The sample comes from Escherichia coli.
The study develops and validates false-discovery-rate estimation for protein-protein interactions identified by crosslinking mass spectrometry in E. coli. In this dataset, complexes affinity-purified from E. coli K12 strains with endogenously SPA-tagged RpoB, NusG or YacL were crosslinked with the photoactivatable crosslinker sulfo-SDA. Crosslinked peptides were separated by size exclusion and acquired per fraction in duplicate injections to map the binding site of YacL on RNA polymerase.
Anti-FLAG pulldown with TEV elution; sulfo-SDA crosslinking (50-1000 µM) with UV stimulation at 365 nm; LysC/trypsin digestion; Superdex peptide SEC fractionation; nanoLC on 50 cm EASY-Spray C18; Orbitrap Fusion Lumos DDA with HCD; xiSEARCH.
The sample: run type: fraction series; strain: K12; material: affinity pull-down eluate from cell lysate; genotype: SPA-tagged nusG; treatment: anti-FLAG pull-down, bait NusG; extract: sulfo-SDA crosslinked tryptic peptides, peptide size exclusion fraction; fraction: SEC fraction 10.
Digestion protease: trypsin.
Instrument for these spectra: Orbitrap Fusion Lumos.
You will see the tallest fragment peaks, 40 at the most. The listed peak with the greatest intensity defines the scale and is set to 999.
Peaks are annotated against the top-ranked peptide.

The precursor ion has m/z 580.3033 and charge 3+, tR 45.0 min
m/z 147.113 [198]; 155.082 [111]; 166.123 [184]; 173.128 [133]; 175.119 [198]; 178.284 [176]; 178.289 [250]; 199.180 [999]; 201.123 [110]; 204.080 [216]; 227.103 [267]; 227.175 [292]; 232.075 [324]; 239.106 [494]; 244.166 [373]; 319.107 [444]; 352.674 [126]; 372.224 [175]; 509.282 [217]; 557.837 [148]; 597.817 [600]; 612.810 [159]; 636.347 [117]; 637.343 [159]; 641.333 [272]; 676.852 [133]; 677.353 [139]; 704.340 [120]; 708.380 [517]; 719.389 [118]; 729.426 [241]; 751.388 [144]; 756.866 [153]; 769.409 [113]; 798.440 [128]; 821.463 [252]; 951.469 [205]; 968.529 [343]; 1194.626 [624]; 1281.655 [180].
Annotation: 147.113 (y1+ +K), 244.166 (y2+ +P), 372.224 (y4+ +GA), 509.282 (y5+ +H), 637.343 (y6+ +Q), 708.380 (y7+ +A), 821.463 (y8+ +I), 968.529 (y9+ +F), 1194.626 (y11+ +PE), 597.817 (y11++), 1281.655 (y12+ +S), 641.333 (y12++), 676.852 (y13++ +A), 756.866 (y14++ +C[+57.0215]), 227.175 (b2+ +IL), 704.340 (b13-NH3++), 199.180 (a2+), 204.080 (int(C[+57.0215]A-CO)), 227.103 (int(PE)), 232.075 (int(C[+57.0215]A)), 319.107 (int(C[+57.0215]AS)), 677.353 (y13++ isotope)
Proposed peptides:
  ILC[+57.0215]ASPEFIAQHGAPK (very strong)
Elemental formula: C78H123N21O22S; Precursor mass error: +0.5 ppm; Protein: HTH-type transcriptional regulator DmlR (dmlR, P76250); Location: 167-182; Taxon: Escherichia coli; Observed mass: 1737.888 Da; Order not shown by the fragments: P6-E7, G13-A14